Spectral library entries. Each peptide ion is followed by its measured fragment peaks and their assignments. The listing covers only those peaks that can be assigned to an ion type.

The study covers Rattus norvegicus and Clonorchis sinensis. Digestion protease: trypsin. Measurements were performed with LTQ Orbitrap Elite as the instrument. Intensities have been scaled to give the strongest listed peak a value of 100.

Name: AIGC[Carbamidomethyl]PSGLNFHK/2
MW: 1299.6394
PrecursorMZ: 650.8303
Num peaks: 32
110.071 57 imm H
120.081 11 imm F
129.102 100 y1-H2O
130.086 13 y1-NH3
133.043 33 imm C(cam)
147.113 18 y1
157.097 11 int. PS-CO
157.133 82 a2
171.113 5 int. IG
185.092 7 int. PS
185.128 35 b2
190.064 11 int. GC[Carbamidomethyl]-CO
218.059 8 int. GC[Carbamidomethyl]
224.103 6 int. PSG-H2O
228.133 4 int. LN
240.135 6 int. SGL-H2O
242.114 8 int. PSG
242.149 13 b3
258.145 8 int. SGL
266.161 12 y2-H2O
284.172 24 y2
285.134 8 int. FH
355.199 6 int. PSGL
399.178 3 int. NFH
431.240 9 y3
450.243 4 y8²⁺
469.240 9 int. PSGLN
545.282 5 y4
715.391 5 y6
802.424 8 y7
899.475 16 y8
1116.508 4 y10
Reliability: 0.99

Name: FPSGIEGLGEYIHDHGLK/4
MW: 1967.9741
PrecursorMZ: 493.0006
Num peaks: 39
102.054 52 imm E
110.071 34 imm H
120.080 65 imm F
129.102 30 y1-H2O
130.086 25 y1-NH3
136.075 100 imm Y
143.117 54 int. GI-CO
147.112 38 y1
157.096 17 int. PS-CO
159.076 28 int. EG-CO
171.112 36 int. GI
185.092 21 int. PS
187.070 38 int. EG
224.103 20 int. PSG-H2O
228.133 15 int. GLG
242.114 32 int. PSG
245.128 23 b2
251.151 13 int. IH
253.092 43 int. HD
260.196 15 y2
300.156 11 int. GIE
308.171 14 int. HGL
317.218 28 y3
332.160 17 b3
350.133 11 int. GEY
353.686 21 y6²⁺
355.197 27 int. PSGI
361.187 16 a4
371.172 27 b4-H2O
389.180 46 b4
454.275 51 y4
474.272 48 a5
484.239 15 int. PSGIE
502.266 21 b5
569.294 36 y5
670.322 12 b7-H2O
688.340 20 b7
706.359 77 y6
982.504 17 y8
Reliability: 0.98